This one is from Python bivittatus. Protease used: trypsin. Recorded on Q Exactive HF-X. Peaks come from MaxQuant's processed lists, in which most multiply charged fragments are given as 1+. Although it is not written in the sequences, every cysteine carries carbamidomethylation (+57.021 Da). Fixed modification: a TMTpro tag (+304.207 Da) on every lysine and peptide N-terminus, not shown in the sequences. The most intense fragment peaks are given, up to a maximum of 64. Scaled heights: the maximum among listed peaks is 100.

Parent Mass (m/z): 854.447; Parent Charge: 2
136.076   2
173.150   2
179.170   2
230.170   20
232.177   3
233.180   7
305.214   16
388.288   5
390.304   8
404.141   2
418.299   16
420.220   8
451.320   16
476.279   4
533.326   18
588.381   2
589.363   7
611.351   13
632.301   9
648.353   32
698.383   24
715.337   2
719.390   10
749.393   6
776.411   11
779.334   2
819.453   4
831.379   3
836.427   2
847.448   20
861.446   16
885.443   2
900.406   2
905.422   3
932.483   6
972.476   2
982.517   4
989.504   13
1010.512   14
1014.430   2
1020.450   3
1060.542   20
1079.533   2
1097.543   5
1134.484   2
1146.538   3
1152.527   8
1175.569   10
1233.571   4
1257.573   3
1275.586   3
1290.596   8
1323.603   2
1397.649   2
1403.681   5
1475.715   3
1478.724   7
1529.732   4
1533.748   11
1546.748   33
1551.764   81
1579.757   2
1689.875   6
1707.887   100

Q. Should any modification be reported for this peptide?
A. No, none.

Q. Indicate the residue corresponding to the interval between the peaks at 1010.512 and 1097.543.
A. Delta = 87.031; match: serine (S) (residue mass 87.032).

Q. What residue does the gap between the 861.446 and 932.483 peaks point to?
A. Gap of 71.037 observed, consistent with residue mass 71.037 for alanine (A).

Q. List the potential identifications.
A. LDDAGAYSCK (99%)

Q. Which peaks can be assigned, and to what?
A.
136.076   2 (immonium Y)
173.150   2 (unknown)
179.170   2 (unknown)
230.170   20 (unknown)
232.177   3 (unknown)
233.180   7 (unknown)
305.214   16 (cleaved tag)
388.288   5 (unknown)
390.304   8 (a1)
404.141   2 (unknown)
418.299   16 (b1)
420.220   8 (unknown)
451.320   16 (y1)
476.279   4 (unknown)
533.326   18 (b2)
588.381   2 (unknown)
589.363   7 (unknown)
611.351   13 (y2)
632.301   9 (unknown)
648.353   32 (b3)
698.383   24 (y3)
715.337   2 (unknown)
719.390   10 (b4)
749.393   6 (unknown)
776.411   11 (b5)
779.334   2 (unknown)
819.453   4 (a6)
831.379   3 (unknown)
836.427   2 (unknown)
847.448   20 (b6)
861.446   16 (y4)
885.443   2 (unknown)
900.406   2 (unknown)
905.422   3 (unknown)
932.483   6 (y5)
972.476   2 (y6-NH3)
982.517   4 (a7)
989.504   13 (y6)
1010.512   14 (b7)
1014.430   2 (unknown)
1020.450   3 (unknown)
1060.542   20 (y7)
1079.533   2 (b8-H2O)
1097.543   5 (b8)
1134.484   2 (unknown)
1146.538   3 (unknown)
1152.527   8 (unknown)
1175.569   10 (y8)
1233.571   4 (unknown)
1257.573   3 (b9)
1275.586   3 (unknown)
1290.596   8 (y9)
1323.603   2 (unknown)
1397.649   2 (unknown)
1403.681   5 (unknown)
1475.715   3 (unknown)
1478.724   7 (unknown)
1529.732   4 (unknown)
1533.748   11 (unknown)
1546.748   33 (unknown)
1551.764   81 (unknown)
1579.757   2 (unknown)
1689.875   6 (unknown)
1707.887   100 (prec)

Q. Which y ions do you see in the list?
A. y1, y2, y3, y4, y5, y6, y7, y8 and y9.

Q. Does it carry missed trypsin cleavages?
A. No missed cleavages.

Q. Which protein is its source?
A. Titin (TTN, A0A9F5I8Y1), residues 11818 to 11827.

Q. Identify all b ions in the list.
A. b1, b2, b3, b4, b5, b6, b7, b8 and b9.